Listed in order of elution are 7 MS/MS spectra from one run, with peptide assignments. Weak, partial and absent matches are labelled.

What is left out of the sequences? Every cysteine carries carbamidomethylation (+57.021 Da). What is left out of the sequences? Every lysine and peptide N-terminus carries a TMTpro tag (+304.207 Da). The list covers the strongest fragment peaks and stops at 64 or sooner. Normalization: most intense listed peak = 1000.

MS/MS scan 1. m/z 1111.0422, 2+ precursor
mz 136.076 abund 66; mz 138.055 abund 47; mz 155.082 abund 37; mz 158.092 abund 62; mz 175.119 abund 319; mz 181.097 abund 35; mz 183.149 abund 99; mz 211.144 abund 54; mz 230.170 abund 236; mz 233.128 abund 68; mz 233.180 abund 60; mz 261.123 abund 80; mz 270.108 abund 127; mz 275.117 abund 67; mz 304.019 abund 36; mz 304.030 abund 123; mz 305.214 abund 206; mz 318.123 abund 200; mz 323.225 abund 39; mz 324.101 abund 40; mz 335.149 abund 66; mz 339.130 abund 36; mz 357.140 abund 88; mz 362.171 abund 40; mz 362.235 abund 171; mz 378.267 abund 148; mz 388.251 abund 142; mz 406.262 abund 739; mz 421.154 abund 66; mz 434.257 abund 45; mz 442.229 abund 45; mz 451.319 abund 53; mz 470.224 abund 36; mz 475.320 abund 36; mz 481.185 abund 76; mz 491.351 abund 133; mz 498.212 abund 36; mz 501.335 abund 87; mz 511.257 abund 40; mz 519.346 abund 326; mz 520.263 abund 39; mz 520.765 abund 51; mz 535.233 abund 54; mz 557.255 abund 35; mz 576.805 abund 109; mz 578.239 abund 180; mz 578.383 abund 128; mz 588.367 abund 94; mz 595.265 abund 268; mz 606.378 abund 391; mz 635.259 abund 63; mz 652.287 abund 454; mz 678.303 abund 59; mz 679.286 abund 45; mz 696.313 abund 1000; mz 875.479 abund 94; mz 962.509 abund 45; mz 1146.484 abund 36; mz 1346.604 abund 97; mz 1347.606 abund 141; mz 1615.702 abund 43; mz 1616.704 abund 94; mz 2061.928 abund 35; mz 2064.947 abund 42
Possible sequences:
1. TLSPGDSLSTFDTPYCR (confidence 0.75)
Fragment annotation: {"Imm-Y": 136.076, "int PG": 155.082, "y1-NH3": 158.092, "y1": 175.119, "int PY-CO": 233.128, "int PY": 261.123, "int PGD": 270.108, "tag ion": 305.214, "y2-NH3": 318.123, "int YC": 324.101, "y2": 335.149, "int SPGD": 357.140, "int TPY": 362.171, "a1": 378.267, "b1": 406.262, "int PYC": 421.154, "int PGDSL": 470.224, "y3-NH3": 481.185, "a2": 491.351, "y3": 498.212, "b2-H2O": 501.335, "b2": 519.346, "int PGDSLS": 557.255, "y4-NH3": 578.239, "a3": 578.383, "b3-H2O": 588.367, "y4": 595.265, "b3": 606.378, "y5-H2O": 678.303, "y5-NH3": 679.286, "y5": 696.313, "b6": 875.479, "b7": 962.509, "y9": 1146.484, "y11": 1346.604, "y11 isotope": 1347.606, "y14": 1615.702}

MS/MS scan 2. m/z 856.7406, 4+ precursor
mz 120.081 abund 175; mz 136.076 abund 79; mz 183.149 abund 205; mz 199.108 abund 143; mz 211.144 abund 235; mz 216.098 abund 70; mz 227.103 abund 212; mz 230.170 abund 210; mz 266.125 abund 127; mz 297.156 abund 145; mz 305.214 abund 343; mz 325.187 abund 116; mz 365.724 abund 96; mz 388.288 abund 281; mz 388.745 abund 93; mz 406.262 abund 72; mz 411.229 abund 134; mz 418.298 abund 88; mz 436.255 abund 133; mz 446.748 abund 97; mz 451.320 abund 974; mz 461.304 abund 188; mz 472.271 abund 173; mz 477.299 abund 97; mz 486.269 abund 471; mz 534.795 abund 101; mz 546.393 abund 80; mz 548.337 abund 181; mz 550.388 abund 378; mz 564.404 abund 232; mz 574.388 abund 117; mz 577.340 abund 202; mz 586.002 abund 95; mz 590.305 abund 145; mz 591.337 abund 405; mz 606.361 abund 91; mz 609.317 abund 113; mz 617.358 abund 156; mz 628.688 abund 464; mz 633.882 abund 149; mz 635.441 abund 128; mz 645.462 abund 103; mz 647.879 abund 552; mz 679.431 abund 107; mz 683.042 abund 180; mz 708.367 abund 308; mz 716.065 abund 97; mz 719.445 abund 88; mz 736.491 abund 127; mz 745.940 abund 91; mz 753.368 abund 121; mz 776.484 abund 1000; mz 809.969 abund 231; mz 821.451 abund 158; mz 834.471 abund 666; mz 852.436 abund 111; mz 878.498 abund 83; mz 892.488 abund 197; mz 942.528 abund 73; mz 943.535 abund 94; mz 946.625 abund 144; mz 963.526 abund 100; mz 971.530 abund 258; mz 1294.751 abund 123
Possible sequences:
1. MIGLDHPLIPVQHQYVVTSTIPEVK via the M+1 peak (confidence 0.99)
Fragment annotation: {"Imm-Y": 136.076, "int PL-CO": 183.149, "int PE-CO": 199.108, "int PL": 211.144, "int PE": 227.103, "int QH": 266.125, "tag ion": 305.214, "int PVQ": 325.187, "y4++": 388.745, "b1": 436.255, "y1": 451.320, "b6++": 486.269, "b7++": 534.795, "y2": 550.388, "b13+++": 586.002, "int PVQHQ": 590.305, "b8++": 591.337, "b3": 606.361, "b14+++": 628.688, "b9++": 647.879, "y3": 679.431, "b15+++": 683.042, "b16+++": 716.065, "b4": 719.445, "b11++": 745.940, "int PVQHQY": 753.368, "y4": 776.484, "b12++": 809.969, "b5": 834.471, "b13++": 878.498, "b14++": 942.528, "a6": 943.535, "b6": 971.530, "b9": 1294.751}

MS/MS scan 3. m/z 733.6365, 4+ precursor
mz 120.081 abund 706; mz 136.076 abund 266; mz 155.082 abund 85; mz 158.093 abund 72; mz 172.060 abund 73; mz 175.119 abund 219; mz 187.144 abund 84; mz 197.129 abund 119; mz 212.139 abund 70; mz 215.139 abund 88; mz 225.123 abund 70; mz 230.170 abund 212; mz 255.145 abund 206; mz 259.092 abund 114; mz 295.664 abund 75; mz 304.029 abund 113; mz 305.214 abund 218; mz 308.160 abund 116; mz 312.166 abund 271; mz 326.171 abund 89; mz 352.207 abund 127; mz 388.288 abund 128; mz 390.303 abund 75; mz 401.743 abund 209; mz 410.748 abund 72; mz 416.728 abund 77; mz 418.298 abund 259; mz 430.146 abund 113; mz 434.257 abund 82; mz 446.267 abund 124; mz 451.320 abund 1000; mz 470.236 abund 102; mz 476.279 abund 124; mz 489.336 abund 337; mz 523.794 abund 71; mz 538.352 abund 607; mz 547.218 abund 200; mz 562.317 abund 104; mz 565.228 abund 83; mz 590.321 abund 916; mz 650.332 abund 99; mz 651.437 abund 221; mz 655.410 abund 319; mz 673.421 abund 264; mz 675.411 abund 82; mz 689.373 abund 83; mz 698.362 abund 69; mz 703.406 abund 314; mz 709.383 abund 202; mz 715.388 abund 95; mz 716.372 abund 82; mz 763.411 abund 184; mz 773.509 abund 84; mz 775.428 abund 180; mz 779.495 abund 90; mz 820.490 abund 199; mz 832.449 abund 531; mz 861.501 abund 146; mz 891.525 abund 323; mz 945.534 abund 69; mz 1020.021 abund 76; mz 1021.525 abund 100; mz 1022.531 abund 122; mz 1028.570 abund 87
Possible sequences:
1. GNNIEITLGSDMTNQMQQLSK via the M+1 peak (confidence 0.90)
Fragment annotation: {"tag ion": 305.214, "y1": 451.320, "b2": 476.279, "y2": 538.352, "b3": 590.321, "y3": 651.437, "a4": 675.411, "b4": 703.406, "y4": 779.495, "b5": 832.449, "b6": 945.534, "b7-H2O": 1028.570}

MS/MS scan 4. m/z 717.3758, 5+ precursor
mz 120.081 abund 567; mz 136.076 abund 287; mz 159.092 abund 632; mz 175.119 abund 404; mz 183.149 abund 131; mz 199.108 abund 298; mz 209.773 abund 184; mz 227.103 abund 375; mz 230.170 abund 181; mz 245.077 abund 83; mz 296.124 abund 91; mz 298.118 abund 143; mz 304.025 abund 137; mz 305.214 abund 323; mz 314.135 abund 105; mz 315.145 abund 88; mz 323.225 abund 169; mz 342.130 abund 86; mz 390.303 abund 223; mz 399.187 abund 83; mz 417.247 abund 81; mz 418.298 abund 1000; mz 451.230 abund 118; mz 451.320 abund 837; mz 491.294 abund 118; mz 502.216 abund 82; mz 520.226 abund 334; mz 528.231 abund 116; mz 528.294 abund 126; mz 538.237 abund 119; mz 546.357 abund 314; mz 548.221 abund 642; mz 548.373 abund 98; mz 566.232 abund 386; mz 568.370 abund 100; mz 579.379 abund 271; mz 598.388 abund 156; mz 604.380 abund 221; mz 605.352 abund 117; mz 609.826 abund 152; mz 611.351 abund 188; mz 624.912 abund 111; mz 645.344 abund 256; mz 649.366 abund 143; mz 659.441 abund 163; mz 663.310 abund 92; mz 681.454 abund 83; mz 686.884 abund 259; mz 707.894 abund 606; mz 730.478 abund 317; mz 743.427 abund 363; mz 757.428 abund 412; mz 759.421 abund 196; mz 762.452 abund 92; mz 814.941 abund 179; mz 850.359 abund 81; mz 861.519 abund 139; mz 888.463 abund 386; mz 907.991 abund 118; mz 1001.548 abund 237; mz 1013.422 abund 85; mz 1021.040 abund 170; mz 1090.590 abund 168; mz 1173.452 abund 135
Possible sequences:
1. IPEDEIWQPEPESVDVPARPITNTFLER via the M+1 peak (confidence 0.90)
Fragment annotation: {"Imm-F": 120.081, "Imm-W": 159.092, "y1": 175.119, "int PES-H2O": 296.124, "tag ion": 305.214, "int PES": 314.135, "int PED": 342.130, "a1": 390.303, "y3": 417.247, "b1": 418.298, "int PESVD": 528.231, "y12++": 707.894, "y13++": 757.428, "b4": 759.421, "y14++": 814.941, "b5": 888.463, "y16++": 907.991, "b6": 1001.548, "y18++": 1021.040, "y9": 1090.590}

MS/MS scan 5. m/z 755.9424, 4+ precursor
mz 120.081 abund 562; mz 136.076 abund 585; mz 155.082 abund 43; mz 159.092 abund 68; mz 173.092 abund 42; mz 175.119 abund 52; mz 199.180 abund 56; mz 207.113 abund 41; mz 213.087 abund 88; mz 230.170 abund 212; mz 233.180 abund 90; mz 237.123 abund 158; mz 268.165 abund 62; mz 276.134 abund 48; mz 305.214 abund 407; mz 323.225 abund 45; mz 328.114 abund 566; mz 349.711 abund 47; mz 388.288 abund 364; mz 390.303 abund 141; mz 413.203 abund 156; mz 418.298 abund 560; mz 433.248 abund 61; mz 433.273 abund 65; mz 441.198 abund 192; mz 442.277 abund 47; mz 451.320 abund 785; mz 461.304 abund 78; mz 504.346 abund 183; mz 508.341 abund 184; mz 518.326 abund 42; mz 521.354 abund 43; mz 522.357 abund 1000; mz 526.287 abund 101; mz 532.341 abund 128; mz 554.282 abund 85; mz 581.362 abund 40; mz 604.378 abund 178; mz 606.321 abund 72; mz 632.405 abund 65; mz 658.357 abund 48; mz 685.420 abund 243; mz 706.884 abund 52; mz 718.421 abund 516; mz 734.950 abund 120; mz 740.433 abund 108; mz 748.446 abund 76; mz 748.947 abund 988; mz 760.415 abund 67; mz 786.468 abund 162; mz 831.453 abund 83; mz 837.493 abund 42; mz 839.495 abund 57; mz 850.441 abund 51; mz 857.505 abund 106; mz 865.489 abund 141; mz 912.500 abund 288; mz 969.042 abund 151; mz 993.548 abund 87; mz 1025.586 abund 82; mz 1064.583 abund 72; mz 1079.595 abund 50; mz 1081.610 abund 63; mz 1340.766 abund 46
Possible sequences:
1. IWNFQAKPDDLLIATYAK via the M+1 peak (confidence 0.99)
Fragment annotation: {"Imm-F": 120.081, "Imm-Y": 136.076, "int AT-H2O": 155.082, "Imm-W": 159.092, "int AT": 173.092, "int PD": 213.087, "int FQ": 276.134, "tag ion": 305.214, "int PDD": 328.114, "a1": 390.303, "b1": 418.298, "int PDDL": 441.198, "y1": 451.320, "y2-H2O": 504.346, "y2": 522.357, "int PDDLL": 554.282, "b2": 604.378, "int QAK": 632.405, "y3": 685.420, "b3": 718.421, "b7-NH3++": 740.433, "b7++": 748.947, "int KPDD": 760.415, "y4": 786.468, "a4": 837.493, "y5-H2O": 839.495, "y5": 857.505, "b4": 865.489, "b10++": 912.500, "b11++": 969.042, "b5": 993.548, "b12++": 1025.586, "b6": 1064.583}

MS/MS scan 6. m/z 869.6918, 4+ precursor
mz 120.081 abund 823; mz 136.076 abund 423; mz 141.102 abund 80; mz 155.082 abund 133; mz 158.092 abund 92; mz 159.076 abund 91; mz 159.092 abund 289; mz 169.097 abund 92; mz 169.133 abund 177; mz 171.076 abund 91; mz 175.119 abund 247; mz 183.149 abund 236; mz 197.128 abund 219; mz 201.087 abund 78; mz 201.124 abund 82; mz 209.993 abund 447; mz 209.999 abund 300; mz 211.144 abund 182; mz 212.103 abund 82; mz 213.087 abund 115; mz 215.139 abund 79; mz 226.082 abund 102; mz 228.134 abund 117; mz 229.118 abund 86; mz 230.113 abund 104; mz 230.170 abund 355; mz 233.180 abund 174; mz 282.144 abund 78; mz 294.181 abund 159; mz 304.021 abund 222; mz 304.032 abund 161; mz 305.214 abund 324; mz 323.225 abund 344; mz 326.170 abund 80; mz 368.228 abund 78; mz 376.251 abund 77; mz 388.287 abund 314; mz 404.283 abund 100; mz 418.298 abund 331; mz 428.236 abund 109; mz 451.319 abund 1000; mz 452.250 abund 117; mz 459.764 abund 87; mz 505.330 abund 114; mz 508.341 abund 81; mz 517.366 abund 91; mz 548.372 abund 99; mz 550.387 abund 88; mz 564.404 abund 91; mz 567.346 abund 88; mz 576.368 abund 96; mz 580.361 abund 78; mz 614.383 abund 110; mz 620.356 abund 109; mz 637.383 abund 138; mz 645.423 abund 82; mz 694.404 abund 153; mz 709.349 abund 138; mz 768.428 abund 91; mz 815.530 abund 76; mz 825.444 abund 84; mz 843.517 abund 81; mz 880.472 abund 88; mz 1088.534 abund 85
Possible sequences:
1. M[+15.9949]QEQDEDATLTQLATAWVNLAMGGEK via the M+1 peak (confidence 0.90)
Fragment annotation: {"Imm-W": 159.092, "tag ion": 305.214, "y1": 451.319, "b1": 452.250, "y2": 580.361, "y3-NH3": 620.356, "y3": 637.383, "y4": 694.404, "b3": 709.349, "y5": 825.444}

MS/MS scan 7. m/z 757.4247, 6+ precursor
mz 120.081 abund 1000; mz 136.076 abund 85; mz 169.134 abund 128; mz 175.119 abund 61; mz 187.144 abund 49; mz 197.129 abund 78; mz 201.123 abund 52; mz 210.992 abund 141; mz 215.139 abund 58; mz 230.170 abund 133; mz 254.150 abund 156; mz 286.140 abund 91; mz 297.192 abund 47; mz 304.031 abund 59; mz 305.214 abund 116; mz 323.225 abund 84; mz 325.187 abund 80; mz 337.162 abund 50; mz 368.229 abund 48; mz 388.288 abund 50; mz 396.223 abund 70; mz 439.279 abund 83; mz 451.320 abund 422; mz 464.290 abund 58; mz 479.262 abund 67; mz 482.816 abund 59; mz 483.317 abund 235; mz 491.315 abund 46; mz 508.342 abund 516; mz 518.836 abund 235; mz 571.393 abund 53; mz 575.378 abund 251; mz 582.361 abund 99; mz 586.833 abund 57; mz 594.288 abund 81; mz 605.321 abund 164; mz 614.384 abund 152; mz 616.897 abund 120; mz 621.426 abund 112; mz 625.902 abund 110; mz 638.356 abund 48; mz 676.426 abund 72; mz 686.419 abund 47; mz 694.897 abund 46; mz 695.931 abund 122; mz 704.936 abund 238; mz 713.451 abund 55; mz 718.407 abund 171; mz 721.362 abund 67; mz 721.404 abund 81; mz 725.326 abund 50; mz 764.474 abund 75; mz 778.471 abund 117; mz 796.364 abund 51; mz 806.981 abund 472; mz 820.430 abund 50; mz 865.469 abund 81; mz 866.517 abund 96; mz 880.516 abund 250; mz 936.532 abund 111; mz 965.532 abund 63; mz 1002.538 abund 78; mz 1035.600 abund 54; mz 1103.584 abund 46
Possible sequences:
1. KLDALTTGFGFPVGAATLADEVGIDVAQHVAEDLGK via the M+1 peak (confidence 0.90)
Fragment annotation: {"Imm-F": 120.081, "int PV-CO": 169.134, "int LT-CO": 187.144, "int PV": 197.129, "int LT": 215.139, "int PVG": 254.150, "int EVG": 286.140, "tag ion": 305.214, "int PVGA": 325.187, "int AQH": 337.162, "int PVGAA": 396.223, "y1": 451.320, "b3++": 483.317, "y2-NH3": 491.315, "y2": 508.342, "b4++": 518.836, "b5++": 575.378, "y8++": 586.833, "b6-H2O++": 616.897, "y3": 621.426, "b6++": 625.902, "b7++": 676.426, "b8-H2O++": 695.931, "b8++": 704.936, "b9++": 778.471, "b10++": 806.981, "b11++": 880.516, "y6": 936.532, "y7": 1035.600}

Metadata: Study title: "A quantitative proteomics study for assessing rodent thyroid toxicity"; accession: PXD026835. Organism: Rattus norvegicus. Enzyme: trypsin. Instrument and fragmentation method: Q Exactive HF, HCD.